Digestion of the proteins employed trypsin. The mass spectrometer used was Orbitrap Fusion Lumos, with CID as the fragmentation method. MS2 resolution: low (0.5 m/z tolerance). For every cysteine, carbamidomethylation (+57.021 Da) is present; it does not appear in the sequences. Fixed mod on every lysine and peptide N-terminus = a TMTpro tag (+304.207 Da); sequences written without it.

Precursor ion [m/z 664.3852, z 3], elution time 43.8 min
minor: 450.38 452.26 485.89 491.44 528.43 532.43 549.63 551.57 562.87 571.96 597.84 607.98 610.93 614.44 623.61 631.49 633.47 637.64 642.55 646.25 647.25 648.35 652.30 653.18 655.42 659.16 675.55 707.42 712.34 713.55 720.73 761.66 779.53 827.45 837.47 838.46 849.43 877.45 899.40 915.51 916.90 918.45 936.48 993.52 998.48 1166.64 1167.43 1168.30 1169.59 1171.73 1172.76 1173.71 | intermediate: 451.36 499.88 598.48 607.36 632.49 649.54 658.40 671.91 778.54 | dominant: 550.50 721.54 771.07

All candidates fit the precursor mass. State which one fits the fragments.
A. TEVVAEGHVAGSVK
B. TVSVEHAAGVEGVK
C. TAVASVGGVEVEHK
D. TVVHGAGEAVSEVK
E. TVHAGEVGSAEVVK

Final answer: E, TVHAGEVGSAEVVK.

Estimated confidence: confident, 99%
Marked peaks: 450.38: b6++ | 451.36: y1 | 452.26: y1 13C | 499.88: b7++ | 528.43: b8++ | 550.50: y2 | 551.57: y2 13C | 562.87: b9-H2O++ | 571.96: b9++ | 598.48: b10-H2O++ | 607.36: b10++ | 632.49: y3-NH3 | 633.47: y3-NH3 13C | 642.55: b3 | 649.54: y3 | 658.40: parent-H2O+++ | 671.91: b11++ | 713.55: b4 | 721.54: b12++ | 771.07: b13++ | 778.54: y4 | 779.53: y4 13C | 849.43: y5 | 899.40: b6 | 936.48: y6 | 993.52: y7